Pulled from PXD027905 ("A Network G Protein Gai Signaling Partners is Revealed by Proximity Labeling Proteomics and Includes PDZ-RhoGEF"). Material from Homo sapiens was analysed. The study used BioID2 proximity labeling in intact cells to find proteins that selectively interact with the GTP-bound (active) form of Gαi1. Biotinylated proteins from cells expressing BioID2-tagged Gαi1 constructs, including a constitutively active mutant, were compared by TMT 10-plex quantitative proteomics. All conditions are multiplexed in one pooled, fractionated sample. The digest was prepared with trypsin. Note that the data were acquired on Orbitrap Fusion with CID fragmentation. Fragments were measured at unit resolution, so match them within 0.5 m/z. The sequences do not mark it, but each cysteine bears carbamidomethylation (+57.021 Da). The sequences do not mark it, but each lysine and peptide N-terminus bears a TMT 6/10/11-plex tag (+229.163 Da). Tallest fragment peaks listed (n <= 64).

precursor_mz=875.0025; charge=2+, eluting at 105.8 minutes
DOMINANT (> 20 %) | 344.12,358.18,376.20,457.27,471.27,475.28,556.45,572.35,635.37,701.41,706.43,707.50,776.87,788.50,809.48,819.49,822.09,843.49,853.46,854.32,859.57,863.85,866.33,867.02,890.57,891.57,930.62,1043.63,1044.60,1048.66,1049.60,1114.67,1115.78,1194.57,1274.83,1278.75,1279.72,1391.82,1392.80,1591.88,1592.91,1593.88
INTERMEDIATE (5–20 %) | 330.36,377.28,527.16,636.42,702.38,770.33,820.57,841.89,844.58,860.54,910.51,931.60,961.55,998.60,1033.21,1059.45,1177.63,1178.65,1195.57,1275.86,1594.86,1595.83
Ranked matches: {"QLTESAAIACVK": "99%"}
Modified residues: only the fixed ones
Matched intensity: 63%
Backbone bonds with an ion: 11 of 11
Observed mass: 1747.990 Da
Order not shown by the fragments: none
Ions assigned:
m/z 706.43: y4
m/z 701.41: b4
m/z 859.57: b6
m/z 376.20: y1
m/z 930.62: b7
m/z 1048.66: y8
m/z 866.33: precursor-H2O 2+
m/z 635.37: y3
m/z 819.49: y5
m/z 358.18: b1
m/z 1043.63: b8
m/z 788.50: b5
m/z 707.50: y4 13C
m/z 1278.75: y10
m/z 1114.67: b9
m/z 1049.60: y8 13C
m/z 1279.72: y10 13C
m/z 890.57: y6
m/z 1391.82: y11
m/z 471.27: b2
m/z 572.35: b3
m/z 457.27: y2-H2O
m/z 1274.83: b10
m/z 1392.80: y11 13C
m/z 1044.60: b8 13C
m/z 475.28: y2
m/z 931.60: b7 13C
m/z 330.36: a1
m/z 820.57: y5 13C
m/z 860.54: b6 13C
m/z 1177.63: y9
m/z 636.42: y3 13C
m/z 377.28: y1 13C
m/z 1275.86: b10 13C
m/z 702.38: b4 13C
m/z 961.55: y7